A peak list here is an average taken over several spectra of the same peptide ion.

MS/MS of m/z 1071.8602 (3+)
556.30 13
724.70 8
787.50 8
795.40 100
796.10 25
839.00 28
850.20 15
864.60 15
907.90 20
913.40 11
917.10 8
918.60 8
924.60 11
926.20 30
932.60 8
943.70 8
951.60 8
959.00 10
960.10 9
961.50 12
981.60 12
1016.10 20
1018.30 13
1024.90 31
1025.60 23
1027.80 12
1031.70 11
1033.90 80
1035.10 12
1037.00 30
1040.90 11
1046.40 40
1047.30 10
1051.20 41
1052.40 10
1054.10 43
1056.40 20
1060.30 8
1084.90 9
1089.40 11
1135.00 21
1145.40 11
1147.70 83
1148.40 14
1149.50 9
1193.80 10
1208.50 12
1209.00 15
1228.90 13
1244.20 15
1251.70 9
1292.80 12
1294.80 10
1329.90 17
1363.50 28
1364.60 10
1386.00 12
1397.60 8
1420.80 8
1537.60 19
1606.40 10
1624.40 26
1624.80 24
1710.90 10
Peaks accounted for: y9 = 1046.40; y10 = 1147.70; y14++ = 795.40; y15++ = 839.00; y17++ = 926.20; y18++ = 961.50; y21++ = 1135.00; y22++ = 1209.00; y24++ = 1329.90; y25++ = 1386.00; b5 = 556.30; b10 = 1145.40; b12 = 1363.50; b14 = 1537.60; b15 = 1624.80; b19++ = 1033.90; b20++ = 1084.90; b26++ = 1420.80; b19-H2O++ = 1024.90; y9 M+1 = 1047.30; b12 M+1 = 1364.60
Candidate: INNTILEFAEFASSSPPTFTPDVM[+15.9949]DVINK
Chance of being right: 0.90
Mods: oxidation on M24; Formula: C144H221N33O48S; Theoretical neutral mass: 3212.5587 Da; Share of listed intensity explained: 50%; Backbone bonds with an ion: 12 of 28; Source protein: Small ribosomal subunit protein mS47 (snr1, O74802); Position in protein: 260-288; Taxon: Schizosaccharomyces pombe

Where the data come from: The sample comes from Schizosaccharomyces pombe. The fragments were produced by CID. Fragment m/z values are accurate only to about 0.5.